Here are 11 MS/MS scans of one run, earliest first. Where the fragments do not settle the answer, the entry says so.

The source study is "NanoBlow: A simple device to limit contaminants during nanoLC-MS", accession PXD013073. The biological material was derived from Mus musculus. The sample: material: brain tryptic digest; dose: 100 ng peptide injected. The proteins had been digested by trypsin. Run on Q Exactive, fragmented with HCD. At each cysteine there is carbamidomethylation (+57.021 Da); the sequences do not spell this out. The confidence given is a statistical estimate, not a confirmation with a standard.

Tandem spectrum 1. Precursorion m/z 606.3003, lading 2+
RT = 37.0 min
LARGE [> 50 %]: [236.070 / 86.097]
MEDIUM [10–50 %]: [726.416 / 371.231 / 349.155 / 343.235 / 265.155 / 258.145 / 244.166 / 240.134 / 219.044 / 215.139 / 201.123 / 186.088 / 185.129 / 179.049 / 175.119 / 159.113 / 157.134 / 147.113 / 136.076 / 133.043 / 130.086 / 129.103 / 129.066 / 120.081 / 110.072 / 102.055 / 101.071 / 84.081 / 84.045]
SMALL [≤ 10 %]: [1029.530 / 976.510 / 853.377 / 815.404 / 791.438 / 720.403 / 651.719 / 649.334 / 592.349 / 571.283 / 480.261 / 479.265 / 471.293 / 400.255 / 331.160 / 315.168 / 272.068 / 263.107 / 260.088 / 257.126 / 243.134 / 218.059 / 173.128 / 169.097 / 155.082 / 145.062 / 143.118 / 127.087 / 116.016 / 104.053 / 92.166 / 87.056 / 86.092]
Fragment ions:
y2 +CG: 236.070
b2 +EI: 243.134
b4 +VH: 479.265
b5 +I: 592.349
b6 +Q: 720.403
b7 +A: 791.438
b9 +GQ: 976.510
y2-18: 218.059
y8-17: 853.377
a1: 102.055
a2: 215.139
int. QAG: 257.126
E-18 immonium: 84.045
L/I immonium: 86.097
Q immonium: 101.071
H immonium: 110.072
C(cam) immonium: 133.043
Best match: EIVHIQAGQCG
Estimated probability: 0.50
Other candidates: EIVHLQAGQCG - 0.50

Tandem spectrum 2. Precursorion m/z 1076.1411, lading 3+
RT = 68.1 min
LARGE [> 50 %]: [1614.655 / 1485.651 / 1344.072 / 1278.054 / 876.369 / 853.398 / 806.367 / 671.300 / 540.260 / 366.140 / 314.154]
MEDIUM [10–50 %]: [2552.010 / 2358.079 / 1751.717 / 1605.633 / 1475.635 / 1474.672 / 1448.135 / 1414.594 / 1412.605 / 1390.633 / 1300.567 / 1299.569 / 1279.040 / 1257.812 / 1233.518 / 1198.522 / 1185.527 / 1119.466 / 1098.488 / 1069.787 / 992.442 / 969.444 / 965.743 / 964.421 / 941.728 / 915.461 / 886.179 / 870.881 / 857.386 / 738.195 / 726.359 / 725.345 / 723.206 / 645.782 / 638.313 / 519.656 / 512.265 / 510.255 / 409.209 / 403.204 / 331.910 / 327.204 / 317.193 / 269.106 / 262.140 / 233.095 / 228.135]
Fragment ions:
y2 +DK: 262.140
y3 +F: 409.209
y4 +T: 510.255
y6 +GA: 638.313
y7 +S: 725.345
y8 +Q: 853.398
y11 +TED: 1198.522
y12 +T: 1299.569
y13 +D: 1414.594
y14 +A: 1485.651
y16 +HE: 1751.717
y16^2: 876.369
y22^2: 1278.054
b2 +MT: 233.095
b4 +VA: 403.204
b5 +H: 540.260
b6 +M: 671.300
b7 +W: 857.386
b9 +FD: 1119.466
b10 +N: 1233.518
b12 +QI: 1474.672
b13^2 +H: 806.367
b14^2 +E: 870.881
b3-18: 314.154
a5: 512.265
precursor-18^3: 1069.787
int. HM: 269.106
y12 isotope: 1300.567
Best match: MTVAHMWFDNQIHEADTTEDQSGATFDK at M+1
Estimated probability: 0.90
Other candidates: n/a

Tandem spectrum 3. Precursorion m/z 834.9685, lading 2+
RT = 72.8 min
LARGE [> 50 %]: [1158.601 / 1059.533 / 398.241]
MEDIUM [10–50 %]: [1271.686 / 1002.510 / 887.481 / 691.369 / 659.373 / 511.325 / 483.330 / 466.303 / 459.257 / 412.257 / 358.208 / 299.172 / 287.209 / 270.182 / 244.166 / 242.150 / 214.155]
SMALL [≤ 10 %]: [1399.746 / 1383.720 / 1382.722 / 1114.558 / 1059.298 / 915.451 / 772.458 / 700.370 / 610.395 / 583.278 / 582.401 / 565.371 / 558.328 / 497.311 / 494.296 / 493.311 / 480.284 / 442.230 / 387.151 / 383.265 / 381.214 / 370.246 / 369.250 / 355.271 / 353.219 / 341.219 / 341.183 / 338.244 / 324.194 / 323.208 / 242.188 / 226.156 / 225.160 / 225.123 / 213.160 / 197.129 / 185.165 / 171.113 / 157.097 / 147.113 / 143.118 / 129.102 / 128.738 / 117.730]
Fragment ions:
y1 +K: 147.113
y2 +P: 244.166
y3 +N: 358.208
y4 +T: 459.257
y5 +V: 558.328
y6 +T: 659.373
y7 +L: 772.458
y8 +D: 887.481
y9 +D: 1002.510
y10 +G: 1059.533
y11 +V: 1158.601
y12 +I: 1271.686
y13 +Q: 1399.746
y13^2: 700.370
b2 +VG: 157.097
b3 +I: 270.182
b4 +Q: 398.241
b5 +I: 511.325
b6 +V: 610.395
y2-18: 226.156
y3-17: 341.183
y4-17: 442.230
y13-17: 1382.722
y13-18^2: 691.369
b4-17: 381.214
b5-18: 493.311
b5-17: 494.296
a2: 129.102
a3: 242.188
a4: 370.246
a5: 483.330
a6: 582.401
int. GI-28: 143.118
int. GI: 171.113
int. IV-28: 185.165
int. IV: 213.160
int. IQ-28: 214.155
int. IQ: 242.150
int. GIQ: 299.172
int. QIV: 341.219
int. VGDD: 387.151
int. GIQI: 412.257
y13-17 isotope: 1383.720
Best match: VGIQIVGDDLTVTNPK
Estimated probability: 0.99
Other candidates: n/a

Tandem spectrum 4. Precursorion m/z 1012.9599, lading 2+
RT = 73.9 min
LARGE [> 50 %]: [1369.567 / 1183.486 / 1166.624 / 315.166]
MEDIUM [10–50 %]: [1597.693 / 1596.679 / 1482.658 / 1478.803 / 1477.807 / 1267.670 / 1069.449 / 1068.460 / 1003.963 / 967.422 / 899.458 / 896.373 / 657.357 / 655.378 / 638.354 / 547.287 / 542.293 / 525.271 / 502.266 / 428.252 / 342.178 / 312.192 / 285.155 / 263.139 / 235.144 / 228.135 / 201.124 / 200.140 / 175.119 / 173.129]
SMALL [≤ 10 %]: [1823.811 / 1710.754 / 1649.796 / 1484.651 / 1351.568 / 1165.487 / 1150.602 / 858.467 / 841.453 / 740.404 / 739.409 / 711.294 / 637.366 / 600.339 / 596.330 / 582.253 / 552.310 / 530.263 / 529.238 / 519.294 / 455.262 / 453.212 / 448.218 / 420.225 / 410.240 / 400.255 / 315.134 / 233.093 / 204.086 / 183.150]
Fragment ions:
y1 +R: 175.119
y3 +YD: 453.212
y4 +E: 582.253
y5 +E: 711.294
y7 +GQ: 896.373
y8 +A: 967.422
y9 +T: 1068.460
y10 +D: 1183.486
y11 +W: 1369.567
y12 +L: 1482.658
y13 +N: 1596.679
y15 +NL: 1823.811
b2 +TV: 201.124
b3 +N: 315.166
b4 +L: 428.252
b5 +N: 542.293
b6 +L: 655.378
b7 +W: 841.453
y10-18: 1165.487
y11-18: 1351.568
b4-18: 410.240
b5-17: 525.271
b6-18: 637.366
b6-17: 638.354
a2: 173.129
a4: 400.255
precursor-17^2: 1003.963
int. NL-28: 200.140
int. NL: 228.135
int. NLN: 342.178
int. NLNL: 455.262
int. NLWD: 529.238
y13 isotope: 1597.693
Best match: TVNLNLWDTAGQEEYDR at M+1
Estimated probability: 0.40
Other candidates: n/a

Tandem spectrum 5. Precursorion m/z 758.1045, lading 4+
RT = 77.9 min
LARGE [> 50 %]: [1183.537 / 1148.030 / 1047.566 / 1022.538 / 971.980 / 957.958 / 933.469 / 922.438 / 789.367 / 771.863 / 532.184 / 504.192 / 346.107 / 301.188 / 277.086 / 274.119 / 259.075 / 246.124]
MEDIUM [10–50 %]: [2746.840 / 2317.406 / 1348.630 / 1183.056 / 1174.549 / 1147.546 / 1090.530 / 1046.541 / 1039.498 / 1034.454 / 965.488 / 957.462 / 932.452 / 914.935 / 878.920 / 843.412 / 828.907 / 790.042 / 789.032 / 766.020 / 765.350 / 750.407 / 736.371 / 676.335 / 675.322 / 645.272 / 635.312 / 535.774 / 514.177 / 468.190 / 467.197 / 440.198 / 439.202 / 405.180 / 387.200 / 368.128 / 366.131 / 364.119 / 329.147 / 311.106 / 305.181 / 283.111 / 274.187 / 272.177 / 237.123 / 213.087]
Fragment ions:
y3 +TGK: 305.181
y6 +ACV: 635.312
y8 +AH: 843.412
y9 +N: 957.462
y10^2 +I: 535.774
y12 +YD: 1348.630
y14^2 +GH: 771.863
y16^2 +TI: 878.920
y17^2 +S: 922.438
y18^2 +A: 957.958
y19^2 +Y: 1039.498
y21^2 +DT: 1147.546
y21^3: 765.350
y22^2 +A: 1183.056
y22^3: 789.032
b2 +EM[+15.9949]: 277.086
b3 +S: 364.119
y22-17^2: 1174.549
b2-64: 213.087
b2-18: 259.075
b3-18: 346.107
b4-18: 532.184
b5-18: 645.272
int. SWI: 387.200
y22^3 isotope: 789.367
Best match: EM[+15.9949]SWIADTYASTIGHYDINAHACVTGK at M+2
Estimated probability: 0.90
Other candidates: n/a

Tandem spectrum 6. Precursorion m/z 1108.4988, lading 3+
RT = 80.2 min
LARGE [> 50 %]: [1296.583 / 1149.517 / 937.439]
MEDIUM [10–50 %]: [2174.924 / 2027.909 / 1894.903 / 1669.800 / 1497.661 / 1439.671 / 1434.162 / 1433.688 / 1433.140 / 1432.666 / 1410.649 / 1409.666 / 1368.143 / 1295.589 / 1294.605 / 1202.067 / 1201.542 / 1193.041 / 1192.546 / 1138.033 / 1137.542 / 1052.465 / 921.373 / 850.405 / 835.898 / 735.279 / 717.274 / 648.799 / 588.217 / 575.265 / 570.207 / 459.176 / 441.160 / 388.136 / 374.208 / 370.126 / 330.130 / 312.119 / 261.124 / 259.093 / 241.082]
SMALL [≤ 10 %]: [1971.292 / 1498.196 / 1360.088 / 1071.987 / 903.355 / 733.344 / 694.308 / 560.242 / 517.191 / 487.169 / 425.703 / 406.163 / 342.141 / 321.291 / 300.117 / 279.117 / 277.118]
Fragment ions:
y8: 850.405
y8^2: 425.703
y9 +S: 937.439
y10 +D: 1052.465
y11 +P: 1149.517
y11^2: 575.265
y12 +F: 1296.583
y12^2: 648.799
y13 +I: 1409.666
y15 +PY: 1669.800
y17 +PQ: 1894.903
y20^2 +NQH: 1137.542
y21^2 +Q: 1201.542
y22^2 +W: 1294.605
y23^2 +F: 1368.143
y24^2 +E: 1432.666
b3 +EAE: 330.130
b4 +E: 459.176
b5 +E: 588.217
b6 +F: 735.279
b7 +W: 921.373
y4-17^2: 261.124
y19-17^2: 1071.987
y21-18^2: 1192.546
y21-17^2: 1193.041
b3-18: 312.119
b4-18: 441.160
b5-18: 570.207
b6-18: 717.274
b7-18: 903.355
int. EE-18: 241.082
int. EE: 259.093
int. EF: 277.118
int. PDS: 300.117
int. EEE-18: 370.126
int. PYI: 374.208
int. EEE: 388.136
int. EEF: 406.163
Best match: EAEEEFWQNQHPQPYIFPDSPGGTSFER at M+1
Estimated probability: 0.85
Other candidates: n/a

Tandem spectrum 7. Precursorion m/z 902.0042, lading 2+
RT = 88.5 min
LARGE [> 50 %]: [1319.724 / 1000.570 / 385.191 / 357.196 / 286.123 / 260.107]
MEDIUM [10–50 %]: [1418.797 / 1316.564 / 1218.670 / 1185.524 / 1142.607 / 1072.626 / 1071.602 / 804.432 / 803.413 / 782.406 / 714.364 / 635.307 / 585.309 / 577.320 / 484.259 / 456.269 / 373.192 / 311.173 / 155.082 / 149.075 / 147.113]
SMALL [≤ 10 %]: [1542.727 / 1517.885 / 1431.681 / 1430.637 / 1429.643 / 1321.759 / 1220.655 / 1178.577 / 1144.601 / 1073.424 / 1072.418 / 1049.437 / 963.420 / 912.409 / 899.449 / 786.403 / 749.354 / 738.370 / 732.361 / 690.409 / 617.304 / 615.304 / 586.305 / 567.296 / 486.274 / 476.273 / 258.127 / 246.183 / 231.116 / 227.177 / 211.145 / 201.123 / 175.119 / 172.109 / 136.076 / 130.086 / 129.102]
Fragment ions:
y1 +K: 147.113
y2 +V: 246.183
y4 +TE: 476.273
y5 +T: 577.320
y6 +I: 690.409
y9 +PVN: 1000.570
y10 +A: 1071.602
y11 +F: 1218.670
y12 +T: 1319.724
y13 +V: 1418.797
b2 +PG: 155.082
b3 +M: 286.123
b4 +V: 385.191
b5 +V: 484.259
b6 +T: 585.309
b8 +FA: 803.413
y1-18: 129.102
y1-17: 130.086
b6-18: 567.296
b7-18: 714.364
a3: 258.127
a4: 357.196
a5: 456.269
int. VT: 201.123
int. MV: 231.116
int. PVN: 311.173
Best match: PGMVVTFAPVNITTEVK
Estimated probability: 0.99
Other candidates: n/a

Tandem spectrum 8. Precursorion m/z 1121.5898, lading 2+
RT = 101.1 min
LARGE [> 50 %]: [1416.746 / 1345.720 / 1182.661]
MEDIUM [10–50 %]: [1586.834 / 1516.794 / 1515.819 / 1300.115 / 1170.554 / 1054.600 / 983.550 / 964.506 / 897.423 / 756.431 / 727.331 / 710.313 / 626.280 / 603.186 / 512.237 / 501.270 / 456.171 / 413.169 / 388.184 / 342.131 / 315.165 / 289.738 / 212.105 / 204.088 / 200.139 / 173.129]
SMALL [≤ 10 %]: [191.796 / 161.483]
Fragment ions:
y4: 388.184
y5 +L: 501.270
y8 +AAI: 756.431
y10 +VQ: 983.550
y11 +A: 1054.600
y13 +GA: 1182.661
y14 +Y: 1345.720
y15 +A: 1416.746
y16 +V: 1515.819
y17 +A: 1586.834
y20^2 +PDE: 964.506
b3 +SIN: 315.165
b7: 727.331
b9 +VA: 897.423
b12-18: 1170.554
a2: 173.129
int. NP: 212.105
int. PDE: 342.131
int. PDEA: 413.169
int. NPDE: 456.171
int. PDEAV: 512.237
Best match: SINPDEAVAYGAAVQAAILSGD[-18.0106]K
Estimated probability: 0.65
Other candidates: SINPDEAVAYGAAVQAAILS[-18.0106]GDK - 0.20

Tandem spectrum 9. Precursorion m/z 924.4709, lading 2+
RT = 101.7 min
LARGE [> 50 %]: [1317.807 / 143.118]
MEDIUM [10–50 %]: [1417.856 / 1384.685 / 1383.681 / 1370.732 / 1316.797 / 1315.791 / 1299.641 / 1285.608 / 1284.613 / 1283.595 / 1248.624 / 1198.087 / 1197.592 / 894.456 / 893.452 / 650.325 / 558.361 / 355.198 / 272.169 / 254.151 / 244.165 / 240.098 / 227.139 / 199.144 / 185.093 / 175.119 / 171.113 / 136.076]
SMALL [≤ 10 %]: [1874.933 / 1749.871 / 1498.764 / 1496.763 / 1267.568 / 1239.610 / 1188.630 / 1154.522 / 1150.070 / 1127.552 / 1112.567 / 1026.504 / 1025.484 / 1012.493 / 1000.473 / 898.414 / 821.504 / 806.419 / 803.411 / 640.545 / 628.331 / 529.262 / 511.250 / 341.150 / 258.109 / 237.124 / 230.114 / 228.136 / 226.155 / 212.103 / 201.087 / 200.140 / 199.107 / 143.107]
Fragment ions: nothing assigned
Best match: unassigned

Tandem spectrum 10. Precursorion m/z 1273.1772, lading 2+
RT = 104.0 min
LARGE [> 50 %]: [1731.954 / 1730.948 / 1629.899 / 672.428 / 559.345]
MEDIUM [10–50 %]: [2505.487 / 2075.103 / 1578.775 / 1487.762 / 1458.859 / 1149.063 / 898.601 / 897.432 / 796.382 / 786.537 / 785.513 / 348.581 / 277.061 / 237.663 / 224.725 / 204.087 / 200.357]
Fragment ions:
y5: 559.345
y6 +I: 672.428
y7 +I: 785.513
y8 +L: 898.601
y16: 1629.899
y17 +T: 1730.948
b8-18: 796.382
b9-18: 897.432
y17 isotope: 1731.954
Best match: VATAQDDITGDGTTSNVLIIGELLK at M+1
Estimated probability: 0.60
Other candidates: VATAQDDITGDGTTSN[+0.9840]VLIIGELLK - 0.25

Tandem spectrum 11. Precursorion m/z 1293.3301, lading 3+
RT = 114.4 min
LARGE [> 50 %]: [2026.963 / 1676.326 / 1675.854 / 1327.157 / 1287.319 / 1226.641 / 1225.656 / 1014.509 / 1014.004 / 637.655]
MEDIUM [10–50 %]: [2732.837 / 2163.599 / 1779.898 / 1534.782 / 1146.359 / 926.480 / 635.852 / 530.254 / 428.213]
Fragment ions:
y18^2: 1014.509
y24^2: 1327.157
y31^2: 1676.326
b4: 428.213
b12: 1225.656
b17: 1779.898
precursor-18^3: 1287.319
Best match: VAEQVGIDKGDIPDLTQAPSSLMETLEQHLN[+0.9840]TLEGK
Estimated probability: 0.20
Other candidates: VAEQVGIDKGDIPDLTQ[+0.9840]APSSLMETLEQHLNTLEGK - 0.15; VAEQVGIDKGDIPDLTQAPSSLMETLEQ[+0.9840]HLNTLEGK - 0.10; VAEQVGIDKGDIPDLTQAPSSLMETLEQHLNTLEGK at M+1 - 0.05